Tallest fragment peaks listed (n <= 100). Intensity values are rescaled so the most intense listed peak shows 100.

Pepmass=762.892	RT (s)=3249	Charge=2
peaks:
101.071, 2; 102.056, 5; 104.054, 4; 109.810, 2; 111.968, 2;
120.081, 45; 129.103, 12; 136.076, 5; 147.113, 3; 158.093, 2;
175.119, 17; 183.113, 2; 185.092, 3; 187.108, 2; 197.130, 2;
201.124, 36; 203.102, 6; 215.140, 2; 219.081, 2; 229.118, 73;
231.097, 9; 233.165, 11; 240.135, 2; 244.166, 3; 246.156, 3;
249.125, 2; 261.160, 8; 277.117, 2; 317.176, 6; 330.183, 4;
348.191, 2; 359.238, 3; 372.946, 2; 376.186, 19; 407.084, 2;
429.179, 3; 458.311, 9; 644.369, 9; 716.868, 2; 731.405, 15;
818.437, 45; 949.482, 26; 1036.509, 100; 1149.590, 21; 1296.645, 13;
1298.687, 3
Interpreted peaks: y1 at 175.119, y2 at 246.156, y3 at 359.238, y4 at 458.311, y6 at 644.369, y7 at 731.405, y8 at 818.437, y9 at 949.482, y10 at 1036.509, y11 at 1149.590, b2 at 229.118, b3 at 376.186, y1-NH3 at 158.093, a2 at 201.124, a3 at 348.191, int SM at 219.081, int FL-CO at 233.165, int EF-CO at 249.125, int FL at 261.160, int EF at 277.117, imm. E at 102.056, imm. M at 104.054, imm. F at 120.081
Suggested sequence: VEFLSMSSGEVLAR 99%
PTMs: none
Formula: C66H109N17O22S
Intensity explained: 83%
Bond coverage: 11 of 13
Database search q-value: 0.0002

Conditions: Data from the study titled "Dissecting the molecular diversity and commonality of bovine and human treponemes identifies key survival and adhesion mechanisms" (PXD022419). Recorded for this sample: organism: Treponema pedis; material: cell pellet. The enzyme used for digestion was trypsin. Mass spectrometer used: Q Exactive.